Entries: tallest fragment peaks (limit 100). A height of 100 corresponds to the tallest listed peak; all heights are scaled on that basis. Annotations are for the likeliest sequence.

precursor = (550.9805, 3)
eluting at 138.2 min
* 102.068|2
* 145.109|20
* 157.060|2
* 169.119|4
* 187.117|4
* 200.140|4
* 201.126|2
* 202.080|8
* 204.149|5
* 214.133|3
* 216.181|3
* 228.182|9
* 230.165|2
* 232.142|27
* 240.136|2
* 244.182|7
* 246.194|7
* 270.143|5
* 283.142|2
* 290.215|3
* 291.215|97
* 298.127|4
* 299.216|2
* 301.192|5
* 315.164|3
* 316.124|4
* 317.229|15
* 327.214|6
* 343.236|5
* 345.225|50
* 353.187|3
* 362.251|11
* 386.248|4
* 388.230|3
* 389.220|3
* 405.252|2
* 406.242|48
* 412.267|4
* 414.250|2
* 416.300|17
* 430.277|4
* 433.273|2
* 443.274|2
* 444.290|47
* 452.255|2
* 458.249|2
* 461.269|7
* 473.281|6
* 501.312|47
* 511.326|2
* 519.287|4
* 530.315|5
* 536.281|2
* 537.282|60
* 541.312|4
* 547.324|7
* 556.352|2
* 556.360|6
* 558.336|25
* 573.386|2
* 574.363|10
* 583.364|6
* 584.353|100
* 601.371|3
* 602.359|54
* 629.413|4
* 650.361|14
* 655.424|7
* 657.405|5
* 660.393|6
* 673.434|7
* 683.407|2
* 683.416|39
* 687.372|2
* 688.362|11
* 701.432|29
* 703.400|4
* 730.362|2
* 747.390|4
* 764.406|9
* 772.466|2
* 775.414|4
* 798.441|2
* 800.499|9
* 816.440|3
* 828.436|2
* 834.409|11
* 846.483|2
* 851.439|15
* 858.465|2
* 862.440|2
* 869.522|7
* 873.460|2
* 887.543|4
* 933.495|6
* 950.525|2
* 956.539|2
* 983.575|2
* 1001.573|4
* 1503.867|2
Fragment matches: y1 +K(itraq4) (291.215), y2 +D (406.242), y3 +M (537.282), y4 +L (650.361), y5 +N (764.406), y6 +S (851.439), b1 +(itraq4)-S (232.142), b2 +L (345.225), b3 +V (444.290), b4 +G (501.312), b5 +T (602.359), b6 +V (701.432), b7 +V (800.499), b8 +S (887.543), b9 +N (1001.573), y2-H2O (388.230), y2-NH3 (389.220), y5-NH3 (747.390), y6-NH3 (834.409), y7-NH3 (933.495), b2-H2O (327.214), b5-H2O (584.353), b6-H2O (683.416), b8-H2O (869.522), b9-H2O (983.575), a1 (204.149), a2 (317.229), a3 (416.300), a6 (673.434), internal SN (202.080), internal SNL (315.164), cleaved tag (145.109)
Candidate: (itraq4)-SLVGTVVSNLMDK(itraq4)
ID confidence: 0.99
Also possible: none
Mods: an iTRAQ 4-plex tag on the N-terminus and an iTRAQ 4-plex tag on K13
Chemical formula: C66[13C]6H127N17[15N]2O22S
Mass error: -4.2 ppm
Intensity explained: 73%
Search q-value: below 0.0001
Organism: Acidithiobacillus ferrooxidans

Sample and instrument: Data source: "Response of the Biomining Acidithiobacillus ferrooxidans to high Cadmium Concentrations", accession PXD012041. The analysed material came from Acidithiobacillus ferrooxidans ATCC 53993. Sample details: strain: ATCC 53993; material: cells; itraq mix: control (114), adapted to 100 mM CdSO4 (115), 60 min shock in 75 mM CdSO4 (116). Cleaved with trypsin. The data come from TripleTOF 5600.